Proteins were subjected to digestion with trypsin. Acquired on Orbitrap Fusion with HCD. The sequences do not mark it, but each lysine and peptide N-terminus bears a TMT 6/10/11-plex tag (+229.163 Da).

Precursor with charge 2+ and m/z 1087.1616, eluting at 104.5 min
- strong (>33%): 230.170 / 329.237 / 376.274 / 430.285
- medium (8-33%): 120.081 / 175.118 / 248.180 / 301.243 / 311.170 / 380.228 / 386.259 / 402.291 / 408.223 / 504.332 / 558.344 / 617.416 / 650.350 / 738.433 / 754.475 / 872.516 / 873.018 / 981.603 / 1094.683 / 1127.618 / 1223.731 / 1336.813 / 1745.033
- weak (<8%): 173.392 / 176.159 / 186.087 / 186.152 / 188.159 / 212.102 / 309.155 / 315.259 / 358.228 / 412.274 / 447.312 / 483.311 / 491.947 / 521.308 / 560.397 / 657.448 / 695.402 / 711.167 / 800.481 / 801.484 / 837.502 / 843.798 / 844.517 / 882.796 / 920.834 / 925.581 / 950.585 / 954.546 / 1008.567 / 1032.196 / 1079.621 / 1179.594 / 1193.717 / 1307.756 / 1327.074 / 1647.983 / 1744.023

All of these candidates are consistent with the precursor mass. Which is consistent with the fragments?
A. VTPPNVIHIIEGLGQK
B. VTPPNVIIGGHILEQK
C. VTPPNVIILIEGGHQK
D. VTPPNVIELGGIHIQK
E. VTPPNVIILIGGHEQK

Choose D, VTPPNVIELGGIHIQK.

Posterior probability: 0.99
Identified fragments: y_1 (376.274), y_2 (504.332), y_3 (617.416), y_4 (754.475), y_7 (981.603), y_8 (1094.683), y_9 (1223.731), y_10 (1336.813), y_14 (1744.023), y_14 2+ (872.516), b_1 (329.237), b_2 (430.285), b_5 (738.433), b_6 (837.502), b_7 (950.585), b_8 (1079.621), b_2-H2O (412.274), a_1 (301.243), a_2 (402.291), int. PN (212.102), int. PPN (309.155), int. PNV (311.170), int. PPNV (408.223), int. PPNVI (521.308), int. PPNVIE (650.350), cleaved tag (230.170), y_14 2+ 13C (873.018)